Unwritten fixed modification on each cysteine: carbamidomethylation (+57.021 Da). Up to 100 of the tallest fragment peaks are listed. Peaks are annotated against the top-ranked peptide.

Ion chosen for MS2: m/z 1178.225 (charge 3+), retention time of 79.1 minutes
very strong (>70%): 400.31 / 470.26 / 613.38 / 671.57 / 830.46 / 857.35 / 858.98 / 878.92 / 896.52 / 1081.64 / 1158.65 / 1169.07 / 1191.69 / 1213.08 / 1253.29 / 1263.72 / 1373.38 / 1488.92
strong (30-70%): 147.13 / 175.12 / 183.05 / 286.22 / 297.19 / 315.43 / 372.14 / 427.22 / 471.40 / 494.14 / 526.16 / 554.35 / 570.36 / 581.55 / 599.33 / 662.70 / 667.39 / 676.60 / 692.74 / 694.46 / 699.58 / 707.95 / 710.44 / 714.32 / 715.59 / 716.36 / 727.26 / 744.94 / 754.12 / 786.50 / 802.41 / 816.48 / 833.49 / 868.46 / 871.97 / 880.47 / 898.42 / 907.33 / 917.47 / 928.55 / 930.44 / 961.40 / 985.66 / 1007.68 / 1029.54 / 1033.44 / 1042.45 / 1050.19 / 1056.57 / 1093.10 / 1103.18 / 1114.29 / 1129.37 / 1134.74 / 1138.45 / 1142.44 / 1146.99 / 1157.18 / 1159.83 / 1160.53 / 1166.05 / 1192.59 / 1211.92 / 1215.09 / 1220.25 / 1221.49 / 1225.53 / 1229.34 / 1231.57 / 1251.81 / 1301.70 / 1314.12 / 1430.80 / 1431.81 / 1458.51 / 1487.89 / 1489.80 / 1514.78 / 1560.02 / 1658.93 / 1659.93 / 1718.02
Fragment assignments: y1 = 147.13, y5 = 599.33, y6 = 714.32, y9 = 1134.74, y10 = 1191.69, y13 = 1430.80, y14 = 1487.89, b2 = 286.22, b7 = 857.35, b9 = 1029.54, b10 = 1158.65, b16 = 1658.93, y4 or b4 = 470.26, b10 13C = 1159.83, y10 13C = 1192.59, y13 13C = 1431.81, b16 13C = 1659.93
Leading candidate: ERPSVQCGDETTAGVAATSGAGPAAGFWSDEPIIK (99%)
Mods: only the fixed ones; Bonds covered: 12 of 34; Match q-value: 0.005; Protein match: GYF domain-containing protein (TGME49_298610, A0A125YK80); Location: 913-947; Neutral mass: 3531.653 Da; Order taken from the database: E1-R2, P3-C7, G8-D9, T11-A16, A17-A21, P23-A25, F27-S29, E31-I34

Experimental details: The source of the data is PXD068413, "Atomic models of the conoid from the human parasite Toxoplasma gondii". The sample was obtained from Toxoplasma gondii. The digesting enzyme was trypsin. MS/MS acquired on Orbitrap Eclipse. Expect fragment mass errors of up to 0.5 m/z.